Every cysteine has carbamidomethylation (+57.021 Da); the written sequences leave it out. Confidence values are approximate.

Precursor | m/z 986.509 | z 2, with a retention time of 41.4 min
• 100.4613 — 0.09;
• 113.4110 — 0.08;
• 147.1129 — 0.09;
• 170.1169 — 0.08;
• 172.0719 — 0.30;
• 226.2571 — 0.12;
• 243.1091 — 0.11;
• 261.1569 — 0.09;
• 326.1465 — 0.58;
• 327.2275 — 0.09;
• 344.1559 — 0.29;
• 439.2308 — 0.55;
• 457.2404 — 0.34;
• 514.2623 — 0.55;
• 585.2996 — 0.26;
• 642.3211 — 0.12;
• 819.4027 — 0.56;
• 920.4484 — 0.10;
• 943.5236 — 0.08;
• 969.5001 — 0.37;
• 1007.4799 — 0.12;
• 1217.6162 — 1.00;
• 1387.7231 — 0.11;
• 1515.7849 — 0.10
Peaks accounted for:
y1: 147.1129
b1: 172.0719
b2: 243.1091
y2: 261.1569
b3-H2O: 326.1465
b3: 344.1559
b4-H2O: 439.2308
b4: 457.2404
b5: 514.2623
b6: 585.2996
b7: 642.3211
y7: 819.4027
y8: 920.4484
y9: 1007.4799
y11: 1217.6162
y13: 1387.7231
y15: 1515.7849
Proposed sequence: [+43.0058]-QATLGAGLPISTPCTTVNK (confidence 0.90)
Elemental formula: C83H142N24O29S
Intensity explained: 85%
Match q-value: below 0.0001
From protein: Acetyl-CoA acetyltransferase, mitochondrial (Acat1, Q8QZT1)
Location: 103-121
Observed mass: 1971.003 Da
Stretches of unproven order: P9-I10, P13-V17

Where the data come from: Species: Mus musculus. Sample details: strain: NIH3T3; material: cell lysate; extract: biotinylated 20(S)-hydroxycholesterol probe pulldown. The peptides result from digestion with trypsin. For these spectra the fragmentation method was HCD.